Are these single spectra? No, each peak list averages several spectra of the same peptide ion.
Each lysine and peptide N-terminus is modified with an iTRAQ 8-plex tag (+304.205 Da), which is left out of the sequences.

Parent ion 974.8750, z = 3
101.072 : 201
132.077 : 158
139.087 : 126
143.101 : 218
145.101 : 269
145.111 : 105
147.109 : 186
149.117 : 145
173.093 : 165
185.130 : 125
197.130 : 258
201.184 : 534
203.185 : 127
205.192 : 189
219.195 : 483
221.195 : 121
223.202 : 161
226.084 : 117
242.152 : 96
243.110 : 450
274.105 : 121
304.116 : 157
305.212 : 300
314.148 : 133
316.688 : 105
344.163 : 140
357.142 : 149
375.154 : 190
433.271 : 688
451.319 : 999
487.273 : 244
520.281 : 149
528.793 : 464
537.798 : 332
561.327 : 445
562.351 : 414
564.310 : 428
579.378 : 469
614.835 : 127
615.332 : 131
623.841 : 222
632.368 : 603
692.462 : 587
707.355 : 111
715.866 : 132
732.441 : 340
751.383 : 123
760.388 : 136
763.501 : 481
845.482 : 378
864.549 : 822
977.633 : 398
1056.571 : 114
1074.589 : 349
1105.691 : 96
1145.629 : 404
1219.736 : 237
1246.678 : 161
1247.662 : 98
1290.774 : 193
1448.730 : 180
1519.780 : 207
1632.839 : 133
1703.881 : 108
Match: QQAVNQTATSDALANQLTALQK
Assignment confidence: 0.99
Next best: none close
Monoisotopic mass: 2921.6032 Da
Share of listed intensity explained: 64%
Bonds covered: 18 of 21
From protein: Protein HemX (hemX, P09127)
Location: 60-81
Ion assignments: 101.072 Imm-Q | 145.101 internal-TA-CO | 173.093 internal-TA | 185.130 internal-AL | 242.152 internal-QL | 243.110 internal-NQ | 274.105 internal-SDA | 304.116 internal-TSD | 305.212 whole tag | 314.148 internal-ANQ | 344.163 internal-NQT | 375.154 internal-ATSD | 433.271 b1 | 451.319 y1 | 561.327 b2 | 562.351 y2-NH3 | 579.378 y2 | 632.368 b3 | 692.462 y3 | 763.501 y4 | 845.482 b5 | 864.549 y5 | 977.633 y6 | 1056.571 b7-H2O | 1074.589 b7 | 1105.691 y7 | 1145.629 b8 | 1219.736 y8 | 1246.678 b9 | 1247.662 b9 M+1 | 1290.774 y9 | 1448.730 b11 | 1519.780 b12 | 1632.839 b13 | 1703.881 b14

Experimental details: The sample was taken from Escherichia coli. Fragmentation method: HCD.